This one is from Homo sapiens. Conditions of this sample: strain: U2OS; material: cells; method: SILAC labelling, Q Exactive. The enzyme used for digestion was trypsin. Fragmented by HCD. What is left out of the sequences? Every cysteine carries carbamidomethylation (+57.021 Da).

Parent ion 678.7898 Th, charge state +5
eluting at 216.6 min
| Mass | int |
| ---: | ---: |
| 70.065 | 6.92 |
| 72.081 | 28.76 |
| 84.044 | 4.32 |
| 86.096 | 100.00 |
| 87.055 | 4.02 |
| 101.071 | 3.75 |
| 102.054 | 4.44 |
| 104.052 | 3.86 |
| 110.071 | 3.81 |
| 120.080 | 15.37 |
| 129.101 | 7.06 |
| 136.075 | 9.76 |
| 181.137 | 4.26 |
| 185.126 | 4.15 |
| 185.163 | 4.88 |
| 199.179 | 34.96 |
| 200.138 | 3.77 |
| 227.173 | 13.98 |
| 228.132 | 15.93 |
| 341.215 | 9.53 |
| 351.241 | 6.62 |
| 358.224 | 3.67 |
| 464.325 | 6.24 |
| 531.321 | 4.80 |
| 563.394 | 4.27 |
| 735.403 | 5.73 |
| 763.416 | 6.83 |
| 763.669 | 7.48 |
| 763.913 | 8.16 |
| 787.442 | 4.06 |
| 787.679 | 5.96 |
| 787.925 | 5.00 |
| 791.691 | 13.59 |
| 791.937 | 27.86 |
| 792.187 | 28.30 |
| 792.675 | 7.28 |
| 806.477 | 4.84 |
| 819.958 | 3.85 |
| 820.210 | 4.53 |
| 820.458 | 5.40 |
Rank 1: LIINSLYKNKEIFLRELISNASDALDKIR
Match confidence: low, 60%
Other possibilities: nothing close
Explained peaks:
y4 531.321
y6²⁺ 358.224
b2 227.173
y3-NH3²⁺ 200.138
y14-H2O²⁺ 763.913
a2 199.179
IN internal 228.132
imm(E-H2O) 84.044
imm(L/I) 86.096
imm(N) 87.055
imm(E) 102.054
imm(F) 120.080
imm(Y) 136.075